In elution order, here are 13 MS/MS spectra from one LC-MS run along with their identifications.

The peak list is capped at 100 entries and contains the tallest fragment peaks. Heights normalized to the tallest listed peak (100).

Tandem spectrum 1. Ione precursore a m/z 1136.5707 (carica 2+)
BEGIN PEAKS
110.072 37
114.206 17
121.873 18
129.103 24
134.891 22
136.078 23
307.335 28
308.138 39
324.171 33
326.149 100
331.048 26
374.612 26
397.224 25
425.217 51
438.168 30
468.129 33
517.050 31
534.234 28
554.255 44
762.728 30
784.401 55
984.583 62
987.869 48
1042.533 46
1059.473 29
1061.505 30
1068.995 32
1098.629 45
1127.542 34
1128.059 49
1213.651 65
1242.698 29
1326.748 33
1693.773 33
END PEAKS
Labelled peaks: y10 (984.583) | y11 (1098.629) | y12 (1213.651) | y13 (1326.748) | y19++ (1042.533) | b3 (326.149) | b4 (425.217) | b5 (554.255) | b9 (1059.473) | y1-H2O (129.103) | b3-H2O (308.138) | a4 (397.224) | precursor-H2O++ (1127.542) | precursor-NH3++ (1128.059) | internal-SHV (324.171) | Imm-H (110.072) | Imm-Y (136.078)
Top hit: TSHVENDYIDNPSLALTTGPK
How sure: 0.90
Also possible: n/a
Modifications: none; Chemical formula: C98H154N26O36; Intensity explained: 59%; Bond coverage: 8 of 20; Protein's organism: Homo sapiens; Observed mass: 2271.127 Da

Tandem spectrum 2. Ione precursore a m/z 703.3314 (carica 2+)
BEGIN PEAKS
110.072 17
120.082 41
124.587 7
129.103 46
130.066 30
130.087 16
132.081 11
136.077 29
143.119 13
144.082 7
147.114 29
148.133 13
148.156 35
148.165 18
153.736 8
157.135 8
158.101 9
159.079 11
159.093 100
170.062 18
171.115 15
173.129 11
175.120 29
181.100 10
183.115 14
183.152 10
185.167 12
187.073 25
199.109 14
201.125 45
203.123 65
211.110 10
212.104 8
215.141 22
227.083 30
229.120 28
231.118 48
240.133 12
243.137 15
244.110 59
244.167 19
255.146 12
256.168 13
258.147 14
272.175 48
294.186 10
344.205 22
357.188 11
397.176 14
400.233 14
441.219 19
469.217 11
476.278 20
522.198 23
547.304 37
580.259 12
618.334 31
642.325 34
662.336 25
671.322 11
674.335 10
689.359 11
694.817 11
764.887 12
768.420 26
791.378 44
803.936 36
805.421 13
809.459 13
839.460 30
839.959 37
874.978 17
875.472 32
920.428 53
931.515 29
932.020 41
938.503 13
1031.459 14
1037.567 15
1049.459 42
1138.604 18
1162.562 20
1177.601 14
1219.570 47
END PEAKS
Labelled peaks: y1 (175.120) | y2 (272.175) | y3 (400.233) | y4 (547.304) | y5 (662.336) | y6 (791.378) | y7 (920.428) | y8 (1049.459) | y9 (1162.562) | y10 (1219.570) | b2 (244.110) | b3 (357.188) | y2-NH3 (255.146) | y8-H2O (1031.459) | precursor-NH3++ (694.817) | Imm-F (120.082) | Imm-W (159.093)
Top hit: WGLEEEDFQPR
How sure: 0.99
Also possible: n/a
Modifications: none; Chemical formula: C63H88N16O21; Intensity explained: 31%; Bond coverage: 10 of 10; Protein's organism: Homo sapiens; Observed mass: 1404.648 Da

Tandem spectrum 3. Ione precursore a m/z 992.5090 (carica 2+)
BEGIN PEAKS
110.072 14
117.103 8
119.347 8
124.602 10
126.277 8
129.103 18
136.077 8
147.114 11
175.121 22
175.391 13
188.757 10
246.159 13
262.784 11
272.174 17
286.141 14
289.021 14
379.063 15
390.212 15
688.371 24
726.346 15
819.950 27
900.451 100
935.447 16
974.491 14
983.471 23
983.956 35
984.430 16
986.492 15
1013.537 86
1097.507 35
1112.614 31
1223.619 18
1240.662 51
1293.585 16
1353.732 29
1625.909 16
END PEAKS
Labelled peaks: y1 (175.121) | y2 (272.174) | y6 (688.371) | y8 (900.451) | y9 (1013.537) | y10 (1112.614) | y11 (1240.662) | y12 (1353.732) | y15++ (819.950) | y11-NH3 (1223.619) | b7-H2O (726.346) | internal-PST (286.141)
Top hit: EESPSTLQVLPDSESLPR
How sure: 0.99
Also possible: n/a
Modifications: none; Chemical formula: C84H138N22O33; Intensity explained: 55%; Bond coverage: 9 of 17; Protein's organism: Homo sapiens; Observed mass: 1983.003 Da

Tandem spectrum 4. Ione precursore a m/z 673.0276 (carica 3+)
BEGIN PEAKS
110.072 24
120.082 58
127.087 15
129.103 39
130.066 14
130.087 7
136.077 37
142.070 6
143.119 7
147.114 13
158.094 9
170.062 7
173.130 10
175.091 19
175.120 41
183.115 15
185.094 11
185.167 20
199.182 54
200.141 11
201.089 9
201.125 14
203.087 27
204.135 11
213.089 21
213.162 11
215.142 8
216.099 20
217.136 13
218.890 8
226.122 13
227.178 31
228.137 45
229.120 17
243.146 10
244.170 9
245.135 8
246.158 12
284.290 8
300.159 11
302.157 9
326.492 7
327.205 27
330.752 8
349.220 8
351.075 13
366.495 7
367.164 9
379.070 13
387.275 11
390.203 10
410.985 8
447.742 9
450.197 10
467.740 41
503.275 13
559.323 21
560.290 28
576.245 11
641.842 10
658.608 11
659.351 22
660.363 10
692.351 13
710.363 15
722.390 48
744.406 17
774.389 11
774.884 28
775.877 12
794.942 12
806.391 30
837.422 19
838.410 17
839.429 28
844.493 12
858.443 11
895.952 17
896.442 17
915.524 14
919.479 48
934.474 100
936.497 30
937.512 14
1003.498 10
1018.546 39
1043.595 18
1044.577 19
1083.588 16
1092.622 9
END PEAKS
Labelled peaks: y1 (175.120) | y3 (387.275) | y5 (559.323) | y6 (722.390) | y7 (837.422) | y8 (934.474) | y8++ (467.740) | y14++ (774.884) | y16++ (895.952) | b2 (227.178) | b10 (1083.588) | y1-NH3 (158.094) | y4-NH3++ (243.146) | a2 (199.182) | internal-PGPD (367.164) | Imm-F (120.082) | Imm-Y (136.077)
Top hit: LINKPGPDTFPDYGDVLR
How sure: 0.99
Also possible: n/a
Modifications: none; Chemical formula: C92H141N23O28; Intensity explained: 33%; Bond coverage: 8 of 17; Protein's organism: Homo sapiens; Observed mass: 2016.061 Da

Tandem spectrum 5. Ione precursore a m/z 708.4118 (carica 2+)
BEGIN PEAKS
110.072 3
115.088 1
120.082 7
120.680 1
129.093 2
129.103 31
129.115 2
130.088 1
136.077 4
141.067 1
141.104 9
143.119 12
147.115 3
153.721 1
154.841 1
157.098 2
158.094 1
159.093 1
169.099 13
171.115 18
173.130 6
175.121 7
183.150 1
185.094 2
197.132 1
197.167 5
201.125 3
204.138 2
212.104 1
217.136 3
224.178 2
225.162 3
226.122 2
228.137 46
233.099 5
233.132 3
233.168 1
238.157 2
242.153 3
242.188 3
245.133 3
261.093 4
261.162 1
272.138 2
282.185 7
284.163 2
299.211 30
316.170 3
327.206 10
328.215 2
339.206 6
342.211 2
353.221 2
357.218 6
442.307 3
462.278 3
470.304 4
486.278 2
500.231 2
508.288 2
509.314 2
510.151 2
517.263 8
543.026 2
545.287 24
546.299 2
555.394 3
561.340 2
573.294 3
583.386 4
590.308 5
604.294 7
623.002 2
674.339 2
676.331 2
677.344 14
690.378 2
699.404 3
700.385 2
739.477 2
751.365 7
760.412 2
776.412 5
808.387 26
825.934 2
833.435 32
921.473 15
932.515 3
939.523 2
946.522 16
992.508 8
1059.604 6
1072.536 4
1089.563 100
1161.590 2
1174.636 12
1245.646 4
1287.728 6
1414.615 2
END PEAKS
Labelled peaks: y1 (175.121) | y4 (462.278) | y8 (946.522) | y10 (1174.636) | y11 (1287.728) | b2 (242.188) | b4 (470.304) | y1-NH3 (158.094) | y5-NH3 (546.299) | b2-H2O (224.178) | b2-NH3 (225.162) | b3-H2O (353.221) | a4 (442.307) | precursor-H2O++ (699.404) | Imm-H (110.072) | Imm-F (120.082) | Imm-R (129.115)
Top hit: KIEVVHFTSLSR
How sure: 0.90
Also possible: n/a
Modifications: none; Chemical formula: C64H106N18O18; Intensity explained: 12%; Bond coverage: 5 of 11; Protein's organism: Homo sapiens; Observed mass: 1414.809 Da
Likely also present: AVGVPALGFSPMNR (2+, m/z 708.38): b2 (171.115) | b3 (228.137) | b4 (327.206) | y4 (517.263) | y5 (604.294) | y6 (751.365) | y7 (808.387) | y8 (921.473) | y9 (992.508) | y10 (1089.563)

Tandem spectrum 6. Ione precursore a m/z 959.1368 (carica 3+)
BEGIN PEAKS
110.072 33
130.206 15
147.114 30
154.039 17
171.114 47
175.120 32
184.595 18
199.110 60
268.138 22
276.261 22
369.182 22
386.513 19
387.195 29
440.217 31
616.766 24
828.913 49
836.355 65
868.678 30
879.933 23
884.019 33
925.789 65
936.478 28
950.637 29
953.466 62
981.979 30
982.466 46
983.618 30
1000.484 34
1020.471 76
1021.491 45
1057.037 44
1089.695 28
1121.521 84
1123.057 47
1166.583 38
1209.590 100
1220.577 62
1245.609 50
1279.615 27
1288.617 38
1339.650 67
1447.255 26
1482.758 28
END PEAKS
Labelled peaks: y1 (175.120) | y10 (1020.471) | y11 (1121.521) | y12 (1220.577) | y19++ (1000.484) | y20++ (1057.037) | y23++ (1209.590) | y25++ (1288.617) | b2 (199.110) | b4 (387.195) | y13-H2O (1339.650) | y25-H2O++ (1279.615) | b4-H2O (369.182) | b5-H2O (440.217) | a2 (171.114) | precursor-NH3+++ (953.466) | Imm-H (110.072)
Top hit: TPTSASSMLELETGLHVTPSPSESSSSR
How sure: 0.90
Also possible: n/a
Modifications: none; Chemical formula: C118H195N33O48S; Intensity explained: 50%; Bond coverage: 10 of 27; Protein's organism: Homo sapiens; Observed mass: 2874.389 Da

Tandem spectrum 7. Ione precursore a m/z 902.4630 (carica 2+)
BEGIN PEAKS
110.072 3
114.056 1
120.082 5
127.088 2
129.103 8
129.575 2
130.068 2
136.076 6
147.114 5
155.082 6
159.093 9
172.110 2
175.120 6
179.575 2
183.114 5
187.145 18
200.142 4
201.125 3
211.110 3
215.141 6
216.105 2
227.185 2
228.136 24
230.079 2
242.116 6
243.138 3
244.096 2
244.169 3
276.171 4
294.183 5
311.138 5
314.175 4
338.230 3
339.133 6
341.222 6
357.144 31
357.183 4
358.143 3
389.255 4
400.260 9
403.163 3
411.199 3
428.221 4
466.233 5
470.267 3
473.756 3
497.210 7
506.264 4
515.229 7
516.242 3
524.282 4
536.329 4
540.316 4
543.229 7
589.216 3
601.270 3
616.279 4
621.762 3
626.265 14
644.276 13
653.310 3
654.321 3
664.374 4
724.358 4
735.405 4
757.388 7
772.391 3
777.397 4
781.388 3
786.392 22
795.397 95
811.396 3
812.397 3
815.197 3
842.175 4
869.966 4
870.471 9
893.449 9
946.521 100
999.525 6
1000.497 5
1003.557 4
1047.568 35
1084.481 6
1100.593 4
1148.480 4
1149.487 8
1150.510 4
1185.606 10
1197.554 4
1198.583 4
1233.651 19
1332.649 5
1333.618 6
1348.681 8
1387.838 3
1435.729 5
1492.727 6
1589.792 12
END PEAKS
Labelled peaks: y1 (175.120) | y2 (276.171) | y3 (389.255) | y4 (536.329) | y5 (664.374) | y6 (735.405) | y8 (946.521) | y8++ (473.756) | y9 (1047.568) | y9++ (524.282) | y10 (1233.651) | y11 (1348.681) | y12 (1435.729) | y13 (1492.727) | y14 (1589.792) | y14++ (795.397) | b2 (215.141) | y14-H2O++ (786.392) | b3-H2O (294.183) | a2 (187.145) | precursor-H2O++ (893.449) | internal-PG-CO (127.088) | internal-PG (155.082) | internal-PGS (242.116) | internal-PGSD (357.144) | internal-DWT (403.163) | internal-PGSDW (543.229) | internal-PGSDWT (644.276) | Imm-F (120.082) | Imm-W (159.093)
Top hit: TLPGSDWTPNAQFITR
How sure: 0.99
Also possible: n/a
Modifications: none; Chemical formula: C81H122N22O25; Intensity explained: 59%; Bond coverage: 13 of 15; Protein's organism: Homo sapiens; Observed mass: 1802.911 Da

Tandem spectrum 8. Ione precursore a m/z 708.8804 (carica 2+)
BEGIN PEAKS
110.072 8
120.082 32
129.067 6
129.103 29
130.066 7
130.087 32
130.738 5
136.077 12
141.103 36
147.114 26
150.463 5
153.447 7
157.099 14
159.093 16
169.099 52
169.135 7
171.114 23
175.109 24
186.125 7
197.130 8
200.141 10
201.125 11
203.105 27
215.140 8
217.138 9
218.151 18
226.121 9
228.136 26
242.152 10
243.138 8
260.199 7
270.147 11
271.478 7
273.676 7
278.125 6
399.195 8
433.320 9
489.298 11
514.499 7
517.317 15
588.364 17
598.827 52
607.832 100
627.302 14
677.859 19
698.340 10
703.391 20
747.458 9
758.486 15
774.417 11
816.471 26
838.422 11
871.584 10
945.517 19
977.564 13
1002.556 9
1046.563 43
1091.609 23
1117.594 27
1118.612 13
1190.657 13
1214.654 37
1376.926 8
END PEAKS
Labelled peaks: y1 (147.114) | y2 (218.151) | y4 (517.317) | y6 (703.391) | y7 (816.471) | y8 (945.517) | y9 (1046.563) | y10 (1117.594) | y11 (1214.654) | y11++ (607.832) | b2 (203.105) | y1-H2O (129.103) | y1-NH3 (130.087) | y2-H2O (200.141) | y2-NH3 (201.125) | y11-H2O++ (598.827) | a2 (175.109) | internal-PA-CO (141.103) | internal-PA (169.099) | internal-EL-CO (215.140) | internal-EL (243.138) | internal-TPA (270.147) | internal-PATELD (627.302) | Imm-W (159.093)
Top hit: TTPATELDAWLAK
How sure: 0.99
Also possible: n/a
Modifications: none; Chemical formula: C64H101N15O21; Intensity explained: 60%; Bond coverage: 9 of 12; Protein's organism: Homo sapiens; Observed mass: 1415.746 Da

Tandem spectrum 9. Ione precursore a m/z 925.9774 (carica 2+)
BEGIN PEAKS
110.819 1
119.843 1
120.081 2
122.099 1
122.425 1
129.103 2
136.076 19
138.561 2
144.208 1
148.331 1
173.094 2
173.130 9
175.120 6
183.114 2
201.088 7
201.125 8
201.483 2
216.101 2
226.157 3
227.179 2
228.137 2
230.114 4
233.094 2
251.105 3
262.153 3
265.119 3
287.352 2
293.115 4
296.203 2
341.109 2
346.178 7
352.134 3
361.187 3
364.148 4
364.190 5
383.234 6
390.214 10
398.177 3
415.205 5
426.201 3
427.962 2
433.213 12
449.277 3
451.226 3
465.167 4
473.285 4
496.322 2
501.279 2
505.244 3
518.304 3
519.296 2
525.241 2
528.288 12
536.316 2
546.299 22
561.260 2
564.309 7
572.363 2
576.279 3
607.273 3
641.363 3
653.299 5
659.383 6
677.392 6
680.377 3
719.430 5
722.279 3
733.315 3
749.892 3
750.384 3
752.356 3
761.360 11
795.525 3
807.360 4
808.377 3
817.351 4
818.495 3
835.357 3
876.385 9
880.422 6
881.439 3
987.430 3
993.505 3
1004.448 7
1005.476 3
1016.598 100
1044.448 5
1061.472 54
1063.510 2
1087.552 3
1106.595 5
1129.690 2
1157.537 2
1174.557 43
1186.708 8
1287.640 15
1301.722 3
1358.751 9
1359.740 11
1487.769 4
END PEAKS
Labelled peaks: y1 (175.120) | y2 (262.153) | y3 (390.214) | y4 (505.244) | y5 (576.279) | y7 (761.360) | y8 (876.385) | y9 (1004.448) | y10 (1061.472) | y11 (1174.557) | y12 (1287.640) | y14 (1487.769) | b2 (201.125) | b3 (364.190) | b4 (451.226) | b5 (564.309) | b6 (677.392) | y9-NH3 (987.430) | y10-NH3 (1044.448) | y11-NH3 (1157.537) | b2-H2O (183.114) | b3-H2O (346.178) | b4-H2O (433.213) | b5-H2O (546.299) | b6-H2O (659.383) | a2 (173.130) | a5 (536.316) | internal-QS (216.101) | internal-LI (227.179) | internal-YS-H2O (233.094) | internal-YS (251.105) | Imm-Y (136.076)
Top hit: SIYSLILGQDNAADQSR
How sure: 0.99
Also possible: n/a
Modifications: none; Chemical formula: C78H127N23O29; Intensity explained: 48%; Bond coverage: 14 of 16; Protein's organism: Homo sapiens; Observed mass: 1849.940 Da

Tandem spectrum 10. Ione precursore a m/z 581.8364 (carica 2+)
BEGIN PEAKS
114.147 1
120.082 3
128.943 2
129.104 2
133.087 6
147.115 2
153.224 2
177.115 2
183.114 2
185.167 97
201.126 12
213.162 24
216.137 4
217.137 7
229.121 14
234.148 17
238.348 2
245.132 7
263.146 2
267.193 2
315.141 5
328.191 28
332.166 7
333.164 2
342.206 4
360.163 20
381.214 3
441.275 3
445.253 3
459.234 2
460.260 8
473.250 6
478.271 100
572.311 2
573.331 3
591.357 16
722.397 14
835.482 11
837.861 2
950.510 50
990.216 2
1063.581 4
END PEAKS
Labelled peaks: y1 (147.115) | y7 (722.397) | y8 (835.482) | y9 (950.510) | b2 (213.162) | b3 (328.191) | b4 (441.275) | y1-H2O (129.104) | a2 (185.167) | precursor-NH3++ (573.331) | internal-DL-CO (201.126) | internal-DL (229.121) | Imm-F (120.082)
Top hit: LVDLVNASFGK
How sure: 0.90
Also possible: n/a
Modifications: none; Chemical formula: C53H87N13O16; Intensity explained: 52%; Bond coverage: 4 of 10; Protein's organism: Homo sapiens; Observed mass: 1161.658 Da

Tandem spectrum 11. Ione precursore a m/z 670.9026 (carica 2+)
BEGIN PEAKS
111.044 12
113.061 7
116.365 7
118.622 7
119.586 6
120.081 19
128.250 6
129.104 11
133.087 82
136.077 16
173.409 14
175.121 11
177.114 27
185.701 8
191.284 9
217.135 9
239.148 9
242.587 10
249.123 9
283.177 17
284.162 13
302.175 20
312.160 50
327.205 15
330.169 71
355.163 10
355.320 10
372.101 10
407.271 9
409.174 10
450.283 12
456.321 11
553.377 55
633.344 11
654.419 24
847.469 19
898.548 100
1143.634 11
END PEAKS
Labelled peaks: y4 (456.321) | y5 (553.377) | y6 (654.419) | y8 (898.548) | b3 (330.169) | y1-H2O (129.104) | b3-H2O (312.160) | a3 (302.175) | internal-FT (249.123) | internal-PPIV (407.271) | Imm-F (120.081)
Top hit: (ac)-SSILPFTPPIVK
How sure: 0.90
Also possible: n/a
Modifications: acetylation on the N-terminus; Chemical formula: C65H105N13O17; Intensity explained: 50%; Bond coverage: 5 of 11; Protein's organism: Homo sapiens; Observed mass: 1339.791 Da

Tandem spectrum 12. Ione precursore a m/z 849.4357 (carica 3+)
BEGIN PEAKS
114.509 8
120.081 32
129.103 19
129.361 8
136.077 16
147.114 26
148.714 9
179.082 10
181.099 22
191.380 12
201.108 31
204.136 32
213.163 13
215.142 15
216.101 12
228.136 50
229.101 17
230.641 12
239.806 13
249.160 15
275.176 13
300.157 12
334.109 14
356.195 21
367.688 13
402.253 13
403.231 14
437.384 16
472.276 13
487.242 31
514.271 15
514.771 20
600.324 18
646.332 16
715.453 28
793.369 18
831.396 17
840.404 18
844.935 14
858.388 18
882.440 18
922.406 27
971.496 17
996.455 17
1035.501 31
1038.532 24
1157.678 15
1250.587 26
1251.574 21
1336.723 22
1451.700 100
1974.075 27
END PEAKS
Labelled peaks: y1 (147.114) | y2 (204.136) | y3 (275.176) | y4 (403.231) | y6 (646.332) | y7 (793.369) | y8 (922.406) | y9 (1035.501) | y11 (1250.587) | b2 (228.136) | b3 (356.195) | b4 (487.242) | b5 (600.324) | y1-H2O (129.103) | y5-NH3 (514.271) | y9-CH4SO (971.496)
Top hit: VQQMIGQIDGLISQLEM(ox)DQQAGK
How sure: 0.90
Also possible: n/a
Modifications: oxidation on M17; Chemical formula: C106H180N30O38S2; Intensity explained: 35%; Bond coverage: 13 of 22; Protein's organism: Homo sapiens; Observed mass: 2545.285 Da

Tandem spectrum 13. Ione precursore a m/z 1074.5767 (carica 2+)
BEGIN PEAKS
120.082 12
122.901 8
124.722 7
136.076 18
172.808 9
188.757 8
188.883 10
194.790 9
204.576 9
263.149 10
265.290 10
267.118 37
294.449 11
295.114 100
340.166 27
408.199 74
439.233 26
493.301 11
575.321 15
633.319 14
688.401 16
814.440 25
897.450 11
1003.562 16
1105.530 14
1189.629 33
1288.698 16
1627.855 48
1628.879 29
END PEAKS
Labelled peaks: y5 (575.321) | y6 (688.401) | y9 (1003.562) | y10 (1189.629) | y11 (1288.698) | y14 (1627.855) | y14++ (814.440) | b2 (295.114) | b3 (408.199) | a2 (267.118) | internal-PNQ (340.166) | internal-PNQV (439.233) | Imm-Y (136.076)
Top hit: YMLLPNQVWDSIIQQATK
How sure: 0.90
Also possible: n/a
Modifications: none; Chemical formula: C98H154N24O28S; Intensity explained: 71%; Bond coverage: 8 of 17; Protein's organism: Homo sapiens; Observed mass: 2147.139 Da

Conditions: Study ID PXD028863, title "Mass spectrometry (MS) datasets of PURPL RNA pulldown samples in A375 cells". The sample under study is from Homo sapiens. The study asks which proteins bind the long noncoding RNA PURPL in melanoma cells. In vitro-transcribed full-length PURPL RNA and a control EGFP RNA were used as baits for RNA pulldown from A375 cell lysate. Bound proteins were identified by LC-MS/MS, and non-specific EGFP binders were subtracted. The proteins underwent trypsin digestion. Acquisition details: instrument Orbitrap Fusion, fragmentation HCD.